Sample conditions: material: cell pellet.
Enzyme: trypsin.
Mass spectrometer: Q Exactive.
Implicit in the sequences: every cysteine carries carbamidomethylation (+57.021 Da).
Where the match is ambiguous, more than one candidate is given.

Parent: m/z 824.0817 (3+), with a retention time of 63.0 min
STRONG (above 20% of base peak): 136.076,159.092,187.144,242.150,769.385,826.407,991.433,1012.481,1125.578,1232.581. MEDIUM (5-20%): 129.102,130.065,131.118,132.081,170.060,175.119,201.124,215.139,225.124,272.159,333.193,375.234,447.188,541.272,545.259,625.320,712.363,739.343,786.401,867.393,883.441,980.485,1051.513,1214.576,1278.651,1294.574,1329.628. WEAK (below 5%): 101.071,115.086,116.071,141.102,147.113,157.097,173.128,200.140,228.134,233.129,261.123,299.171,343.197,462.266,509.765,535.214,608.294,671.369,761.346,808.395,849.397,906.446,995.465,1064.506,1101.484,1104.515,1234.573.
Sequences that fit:
#1 LQTEKADPYADLLWGGSYSSIR [99%]
Modifications: none
Elemental formula: C111H168N28O36
Calculated monoisotopic mass: 2469.2176 Da
Error: +2.3 ppm
Cleavages seen: 15 of 21
Order not shown by the fragments: L1-Q2, E4-A6, Y9-D11, S20-I21
Matched peaks: 175.119: y1 +R | 375.234: y3 +SI | 462.266: y4 +S | 625.320: y5 +Y | 712.363: y6 +S | 769.385: y7 +G | 826.407: y8 +G | 1012.481: y9 +W | 1125.578: y10 +L | 1064.506: y19 2+ | 242.150: b2 +LQ | 343.197: b3 +T | 671.369: b6 +EKA | 786.401: b7 +D | 883.441: b8 +P | 1232.581: b11 +YAD | 808.395: y8-H2O | 995.465: y9-NH3 | 225.124: b2-NH3 | 1214.576: b11-H2O | 173.128: int(SI-CO) | 200.140: int(KA) | 201.124: int(SI) | 233.129: int(PY-CO) | 261.123: int(PY) | 447.188: int(ADPY) | 101.071: immonium Q | 136.076: immonium Y | 159.092: immonium W
Probably co-isolated: TLGVNIAIQNYEWK/2 at m/z 824.94, with 147.113: y1 | 215.139: b2 | 272.159: b3 | 333.193: y2 | 739.343: y5 | 980.485: y7 | 1278.651: y10